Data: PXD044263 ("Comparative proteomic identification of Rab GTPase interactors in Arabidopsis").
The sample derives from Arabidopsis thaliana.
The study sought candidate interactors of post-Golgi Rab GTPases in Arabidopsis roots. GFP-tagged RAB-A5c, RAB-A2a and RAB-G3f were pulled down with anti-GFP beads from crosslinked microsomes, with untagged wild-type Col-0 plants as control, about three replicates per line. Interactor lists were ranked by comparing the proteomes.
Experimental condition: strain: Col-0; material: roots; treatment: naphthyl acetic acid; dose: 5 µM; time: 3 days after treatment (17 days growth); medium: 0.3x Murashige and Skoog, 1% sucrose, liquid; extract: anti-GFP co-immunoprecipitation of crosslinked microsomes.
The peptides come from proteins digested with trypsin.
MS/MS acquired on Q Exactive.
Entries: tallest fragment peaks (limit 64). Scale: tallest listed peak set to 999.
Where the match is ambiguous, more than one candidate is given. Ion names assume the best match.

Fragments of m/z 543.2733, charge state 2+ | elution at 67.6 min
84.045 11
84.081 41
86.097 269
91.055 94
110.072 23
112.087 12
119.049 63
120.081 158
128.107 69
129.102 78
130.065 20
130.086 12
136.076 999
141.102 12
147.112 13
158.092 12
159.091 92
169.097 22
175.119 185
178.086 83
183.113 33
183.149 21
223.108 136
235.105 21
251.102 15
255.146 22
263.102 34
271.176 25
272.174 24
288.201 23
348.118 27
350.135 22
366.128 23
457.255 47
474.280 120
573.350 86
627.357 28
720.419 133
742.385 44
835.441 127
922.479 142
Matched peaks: y_1 +R (175.119) | y_2 +L (288.201) | y_3 +W (474.280) | y_4 +V (573.350) | y_5 +F (720.419) | y_6 +D (835.441) | y_7 +S (922.479) | b_2 +YS (251.102) | b_3 +D (366.128) | y_1-NH3 (158.092) | y_2-NH3 (271.176) | y_3-NH3 (457.255) | b_3-H2O (348.118) | a_2 (223.108) | int(DF-CO) (235.105) | int(DF) (263.102) | int(SDF) (350.135) | L/I immonium (86.097) | R-NH3 immonium (112.087) | F immonium (120.081) | Y immonium (136.076) | W immonium (159.091)
Top hit: YSDFVWLR (very high)
Theoretical neutral mass: 1084.5342 Da
Precursor error: -2.0 ppm
Cleavages seen: 7 of 7
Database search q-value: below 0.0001